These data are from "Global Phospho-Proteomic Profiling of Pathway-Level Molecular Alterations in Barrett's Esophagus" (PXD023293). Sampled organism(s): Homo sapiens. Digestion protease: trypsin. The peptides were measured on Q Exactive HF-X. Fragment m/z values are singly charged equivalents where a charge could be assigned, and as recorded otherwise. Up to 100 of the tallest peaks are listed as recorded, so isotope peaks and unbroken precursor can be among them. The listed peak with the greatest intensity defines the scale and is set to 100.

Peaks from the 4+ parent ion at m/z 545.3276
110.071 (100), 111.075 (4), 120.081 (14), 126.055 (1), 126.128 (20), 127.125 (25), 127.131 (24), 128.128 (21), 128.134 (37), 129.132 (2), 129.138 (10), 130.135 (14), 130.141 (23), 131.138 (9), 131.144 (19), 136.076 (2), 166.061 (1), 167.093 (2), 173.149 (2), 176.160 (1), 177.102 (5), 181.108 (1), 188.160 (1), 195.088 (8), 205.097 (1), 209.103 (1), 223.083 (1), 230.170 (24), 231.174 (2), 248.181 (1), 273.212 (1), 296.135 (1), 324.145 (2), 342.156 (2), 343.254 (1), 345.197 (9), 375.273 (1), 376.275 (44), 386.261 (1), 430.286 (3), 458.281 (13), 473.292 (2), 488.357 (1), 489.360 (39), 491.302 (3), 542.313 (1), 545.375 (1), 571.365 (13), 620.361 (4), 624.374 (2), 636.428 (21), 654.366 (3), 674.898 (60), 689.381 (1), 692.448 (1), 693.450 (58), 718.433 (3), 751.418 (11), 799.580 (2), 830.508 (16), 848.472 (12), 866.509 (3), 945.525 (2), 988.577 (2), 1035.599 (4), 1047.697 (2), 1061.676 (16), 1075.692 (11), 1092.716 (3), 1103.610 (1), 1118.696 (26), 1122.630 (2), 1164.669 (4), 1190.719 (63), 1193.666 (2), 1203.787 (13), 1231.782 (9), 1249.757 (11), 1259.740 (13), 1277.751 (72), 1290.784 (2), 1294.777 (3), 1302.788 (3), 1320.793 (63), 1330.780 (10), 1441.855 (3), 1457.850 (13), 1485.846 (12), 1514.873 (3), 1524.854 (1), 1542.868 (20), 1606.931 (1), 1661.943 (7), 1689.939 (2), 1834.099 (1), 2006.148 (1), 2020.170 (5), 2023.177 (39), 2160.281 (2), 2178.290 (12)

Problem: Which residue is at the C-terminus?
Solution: That is lysine (K).

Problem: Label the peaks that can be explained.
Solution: 110.071: imm H, 1277.751: b_7, 1190.719: b_6, 674.898: b_8++, 693.450: y_4, 376.275: y_1, 489.360: y_2, 128.134: tag reporter, 127.125: tag reporter, 127.131: tag reporter, 230.170: intact tag, 130.141: tag reporter, 636.428: y_3, 128.128: tag reporter, 1542.868: b_10, 126.128: tag reporter, 131.144: tag reporter, 830.508: y_5, 130.135: tag reporter, 120.081: imm F, 571.365: b_3, 458.281: b_2, 1457.850: a_9, 1259.740: b_7-H2O, 1485.846: b_9, 2178.290: prec, 1249.757: a_7, 1075.692: b_5, 1330.780: b_8-H2O, 129.138: tag reporter, 131.138: tag reporter, 345.197: b_1, 195.088: int HG, 1661.943: a_11, 177.102: int GF-CO, 111.075: imm H isotope, 620.361: int FK(+229.16)D, 718.433: b_4, 430.286: a_2, 1514.873: a_10, 1689.939: b_11, 167.093: int HG-CO, 342.156: int HGF, 129.132: tag reporter, 231.174: intact tag isotope, 473.292: int K(+229.16)D, 988.577: y_7, 1047.697: a_5, 209.103: int AH, 181.108: int AH-CO, 1834.099: y_12, 296.135: int SAH, 1103.610: y_8, 1524.854: b_10-H2O, 205.097: int GF

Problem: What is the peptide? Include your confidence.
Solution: (+229.16)-DLLFK(+229.16)DSAHGFLK(+229.16) [secure]

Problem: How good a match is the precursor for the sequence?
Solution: From the calculated m/z, 545.3277, an error of -0.2 ppm follows.

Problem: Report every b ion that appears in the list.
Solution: b1, b2, b3, b4, b5, b6, b7, b8, b9, b10 and b11.